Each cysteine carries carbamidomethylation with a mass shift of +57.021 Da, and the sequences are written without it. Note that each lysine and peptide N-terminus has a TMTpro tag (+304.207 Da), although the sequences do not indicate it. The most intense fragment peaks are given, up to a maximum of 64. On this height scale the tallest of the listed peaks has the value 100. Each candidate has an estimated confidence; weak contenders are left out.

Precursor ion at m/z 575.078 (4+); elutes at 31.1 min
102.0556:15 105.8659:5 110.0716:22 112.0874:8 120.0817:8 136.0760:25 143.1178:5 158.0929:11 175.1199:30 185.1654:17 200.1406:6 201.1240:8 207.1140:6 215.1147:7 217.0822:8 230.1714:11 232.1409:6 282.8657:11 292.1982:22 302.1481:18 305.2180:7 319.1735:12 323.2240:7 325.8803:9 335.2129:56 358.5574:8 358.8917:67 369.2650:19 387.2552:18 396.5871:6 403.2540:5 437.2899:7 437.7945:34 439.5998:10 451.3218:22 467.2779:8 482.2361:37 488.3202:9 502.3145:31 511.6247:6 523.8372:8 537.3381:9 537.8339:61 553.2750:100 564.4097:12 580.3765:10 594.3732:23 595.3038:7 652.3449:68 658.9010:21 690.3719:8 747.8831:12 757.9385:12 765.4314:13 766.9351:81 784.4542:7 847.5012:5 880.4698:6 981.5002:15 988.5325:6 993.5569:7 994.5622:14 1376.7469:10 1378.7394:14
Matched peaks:
- y5, 553.2750
- b8^2, 766.9351
- y6, 652.3449
- b4^3, 358.8917
- b4^2, 537.8339
- b3^3, 335.2129
- y4, 482.2361
- b2^2, 437.7945
- b3^2, 502.3145
- y1, 175.1199
- Y immonium, 136.0760
- b5^2, 594.3732
- H immonium, 110.0716
- b2^3, 292.1982
- b6^2, 658.9010
- b1^2, 369.2650
- y3-NH3, 302.1481
- y9, 981.5002
- E immonium, 102.0556
- y7, 765.4314
- y3, 319.1735
- b8-H2O^2, 757.9385
- y1-NH3, 158.0929
- b6^3, 439.5998
- TD internal, 217.0822
- R-NH3 immonium, 112.0874
- y2-NH3, 215.1147
- tag ion, 305.2180
- b8^3, 511.6247
- b5^3, 396.5871
- y2, 232.1409
Peptide candidates:
1. KHEAIETDIVAYSGR, near certain
Molecular formula: C89[13C]14H167N23[15N]4O31 | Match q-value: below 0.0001 | Protein: Spectrin beta chain (Sptbn2, Q68FG2) | Position in protein: 466-480 | Species: Mus musculus | Observed mass: 2296.283 Da

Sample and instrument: The analysed material came from Mus musculus. Experimental condition: material: medial prefrontal cortex. Digestion protease: trypsin. Acquisition was done on Orbitrap Fusion Lumos.